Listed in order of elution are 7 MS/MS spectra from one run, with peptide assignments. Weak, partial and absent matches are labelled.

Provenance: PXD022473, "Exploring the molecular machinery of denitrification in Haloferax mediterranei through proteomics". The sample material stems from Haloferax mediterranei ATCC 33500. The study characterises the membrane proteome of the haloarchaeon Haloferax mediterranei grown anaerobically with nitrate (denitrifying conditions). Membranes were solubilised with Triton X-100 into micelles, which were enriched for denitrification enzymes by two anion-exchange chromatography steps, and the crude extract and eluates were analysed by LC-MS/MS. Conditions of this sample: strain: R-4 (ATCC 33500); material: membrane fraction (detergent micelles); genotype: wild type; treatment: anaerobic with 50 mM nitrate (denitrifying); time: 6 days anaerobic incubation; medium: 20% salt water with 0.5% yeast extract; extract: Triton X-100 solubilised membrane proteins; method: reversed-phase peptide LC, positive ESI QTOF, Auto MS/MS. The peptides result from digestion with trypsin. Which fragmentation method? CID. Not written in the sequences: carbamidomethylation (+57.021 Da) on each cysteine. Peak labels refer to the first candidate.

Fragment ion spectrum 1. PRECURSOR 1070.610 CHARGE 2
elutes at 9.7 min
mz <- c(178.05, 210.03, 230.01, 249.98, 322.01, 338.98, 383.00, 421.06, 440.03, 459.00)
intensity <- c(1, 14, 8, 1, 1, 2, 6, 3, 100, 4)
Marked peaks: none made
Match: unassigned

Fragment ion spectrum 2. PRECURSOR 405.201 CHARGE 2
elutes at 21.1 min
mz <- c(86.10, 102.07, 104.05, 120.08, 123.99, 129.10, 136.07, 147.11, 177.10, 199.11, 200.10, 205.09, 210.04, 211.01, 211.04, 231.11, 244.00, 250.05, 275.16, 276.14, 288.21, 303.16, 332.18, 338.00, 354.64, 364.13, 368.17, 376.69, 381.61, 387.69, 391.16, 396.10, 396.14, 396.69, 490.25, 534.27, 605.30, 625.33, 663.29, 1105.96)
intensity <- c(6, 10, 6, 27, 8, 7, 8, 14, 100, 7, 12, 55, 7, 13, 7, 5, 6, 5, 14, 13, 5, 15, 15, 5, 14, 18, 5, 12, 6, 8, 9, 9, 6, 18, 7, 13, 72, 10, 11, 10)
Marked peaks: none made
Match: unassigned

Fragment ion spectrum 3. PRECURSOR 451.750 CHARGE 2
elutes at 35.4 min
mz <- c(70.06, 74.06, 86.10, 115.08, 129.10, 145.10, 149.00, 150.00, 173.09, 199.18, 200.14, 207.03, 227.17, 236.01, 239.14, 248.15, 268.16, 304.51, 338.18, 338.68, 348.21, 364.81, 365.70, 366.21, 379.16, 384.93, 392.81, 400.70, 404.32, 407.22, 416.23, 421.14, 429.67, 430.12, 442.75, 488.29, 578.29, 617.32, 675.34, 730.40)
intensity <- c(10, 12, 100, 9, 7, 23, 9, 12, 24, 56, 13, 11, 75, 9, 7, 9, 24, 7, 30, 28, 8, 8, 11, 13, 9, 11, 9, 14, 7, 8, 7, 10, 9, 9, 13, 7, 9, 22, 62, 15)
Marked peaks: y_4 (488.29) | y_5 +E (617.32) | y_6 +L (730.40) | y_7^2+ +T (416.23) | b_2 +AT (173.09) | y_7-18^2+ (407.22) | b_3-18 (268.16) | a_2 (145.10) | parent-18^2+ (442.75) | Imm-T (74.06) | Imm-L/I (86.10)
Match: ATLEEAIR
Chance of being right: 80%

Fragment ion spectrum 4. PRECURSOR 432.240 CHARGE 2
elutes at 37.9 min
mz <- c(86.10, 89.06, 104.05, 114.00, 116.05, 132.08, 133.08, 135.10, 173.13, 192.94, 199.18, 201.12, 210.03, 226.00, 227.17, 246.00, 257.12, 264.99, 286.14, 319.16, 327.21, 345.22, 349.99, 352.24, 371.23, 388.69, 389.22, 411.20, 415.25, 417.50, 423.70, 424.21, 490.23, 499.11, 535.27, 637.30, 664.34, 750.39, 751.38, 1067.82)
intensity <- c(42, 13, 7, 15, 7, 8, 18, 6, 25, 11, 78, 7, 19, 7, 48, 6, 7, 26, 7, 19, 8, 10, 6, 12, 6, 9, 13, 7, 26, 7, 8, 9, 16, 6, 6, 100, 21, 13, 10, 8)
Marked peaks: y_5 (490.23) | y_6 +F (637.30) | y_6^2+ (319.16) | y_7 +L (750.39) | b_2 +IL (227.17) | a_2 (199.18) | Imm-L/I (86.10)
Match: ILFGGSNR
Chance of being right: 50%

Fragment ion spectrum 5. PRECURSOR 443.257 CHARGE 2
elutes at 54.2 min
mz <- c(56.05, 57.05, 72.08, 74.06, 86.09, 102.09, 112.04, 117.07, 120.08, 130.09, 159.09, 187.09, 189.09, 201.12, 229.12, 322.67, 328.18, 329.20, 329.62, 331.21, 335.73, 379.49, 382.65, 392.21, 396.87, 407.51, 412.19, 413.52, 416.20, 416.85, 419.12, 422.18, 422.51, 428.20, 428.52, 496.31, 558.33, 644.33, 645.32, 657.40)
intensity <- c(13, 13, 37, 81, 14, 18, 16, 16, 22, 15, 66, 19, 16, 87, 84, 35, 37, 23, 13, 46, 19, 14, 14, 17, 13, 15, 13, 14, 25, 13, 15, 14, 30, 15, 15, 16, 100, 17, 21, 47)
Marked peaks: none made
Match: unassigned

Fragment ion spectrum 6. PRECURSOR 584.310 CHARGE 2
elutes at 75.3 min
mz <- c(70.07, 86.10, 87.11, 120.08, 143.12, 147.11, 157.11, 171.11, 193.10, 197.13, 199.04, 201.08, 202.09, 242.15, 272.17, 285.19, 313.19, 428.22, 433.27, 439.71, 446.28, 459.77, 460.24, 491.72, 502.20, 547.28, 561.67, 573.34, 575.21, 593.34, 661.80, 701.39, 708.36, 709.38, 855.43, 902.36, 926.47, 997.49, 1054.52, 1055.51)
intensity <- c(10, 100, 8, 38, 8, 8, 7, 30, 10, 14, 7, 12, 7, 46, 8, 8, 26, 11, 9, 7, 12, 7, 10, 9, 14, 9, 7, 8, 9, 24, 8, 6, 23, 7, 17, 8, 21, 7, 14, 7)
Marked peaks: none made
Match: none found

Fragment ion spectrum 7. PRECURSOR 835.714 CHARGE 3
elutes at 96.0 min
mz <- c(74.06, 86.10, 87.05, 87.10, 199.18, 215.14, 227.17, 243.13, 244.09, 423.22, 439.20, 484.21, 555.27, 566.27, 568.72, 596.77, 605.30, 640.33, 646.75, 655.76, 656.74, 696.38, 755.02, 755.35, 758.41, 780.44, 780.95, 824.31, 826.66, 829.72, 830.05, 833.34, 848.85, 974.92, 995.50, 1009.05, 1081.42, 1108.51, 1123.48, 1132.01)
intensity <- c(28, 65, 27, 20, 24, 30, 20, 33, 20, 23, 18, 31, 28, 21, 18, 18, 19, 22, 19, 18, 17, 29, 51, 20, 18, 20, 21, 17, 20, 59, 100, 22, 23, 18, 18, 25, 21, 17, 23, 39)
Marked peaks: none made
Match: no confident match